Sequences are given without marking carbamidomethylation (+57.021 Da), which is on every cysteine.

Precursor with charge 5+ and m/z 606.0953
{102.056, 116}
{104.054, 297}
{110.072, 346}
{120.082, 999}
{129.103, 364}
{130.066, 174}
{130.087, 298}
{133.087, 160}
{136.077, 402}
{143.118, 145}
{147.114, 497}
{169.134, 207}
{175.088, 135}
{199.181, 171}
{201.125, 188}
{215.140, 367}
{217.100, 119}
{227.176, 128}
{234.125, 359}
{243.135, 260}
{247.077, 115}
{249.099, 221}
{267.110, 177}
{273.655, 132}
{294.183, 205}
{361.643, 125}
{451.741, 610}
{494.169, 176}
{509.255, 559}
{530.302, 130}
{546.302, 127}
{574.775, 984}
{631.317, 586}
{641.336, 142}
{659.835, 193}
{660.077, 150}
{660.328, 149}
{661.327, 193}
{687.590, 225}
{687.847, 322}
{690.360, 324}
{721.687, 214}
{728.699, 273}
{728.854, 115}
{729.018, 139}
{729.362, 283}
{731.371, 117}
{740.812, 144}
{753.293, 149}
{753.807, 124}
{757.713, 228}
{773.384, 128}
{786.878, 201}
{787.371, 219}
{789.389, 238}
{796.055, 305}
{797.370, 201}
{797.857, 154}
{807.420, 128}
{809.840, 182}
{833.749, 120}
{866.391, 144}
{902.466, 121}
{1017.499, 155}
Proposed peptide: N(deam)FEHLNSDFDRYLLLMDLQDRNEK
How sure: more likely than not
Alternatives: NFEHLN(deam)SDFDRYLLLMDLQDRNEK [less likely]
Source protein: NADP-dependent malic enzyme (ME1, P48163) | Location: 61-84 | Taxon: Homo sapiens
What each peak is, taking the likeliest candidate: 147.114 (y1) | 546.302 (y4) | 273.655 (y4++) | 661.327 (y5) | 789.389 (y6) | 902.466 (y7) | 451.741 (y7++) | 1017.499 (y8) | 509.255 (y8++) | 574.775 (y9++) | 631.317 (y10++) | 641.336 (y15+++) | 690.360 (y16+++) | 728.699 (y17+++) | 757.713 (y18+++) | 129.103 (y1-H2O) | 130.087 (y1-NH3) | 199.181 (LL-CO internal) | 227.176 (LL internal) | 247.077 (MD internal) | 249.099 (EH-H2O internal) | 267.110 (EH internal) | 102.056 (Imm-E) | 104.054 (Imm-M) | 110.072 (Imm-H) | 120.082 (Imm-F) | 136.077 (Imm-Y)

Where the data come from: The sample was prepared from Homo sapiens. The sample: method: Q Exactive, LC-MS/MS. The protein sample was treated with trypsin for digestion. The fragments were produced by HCD.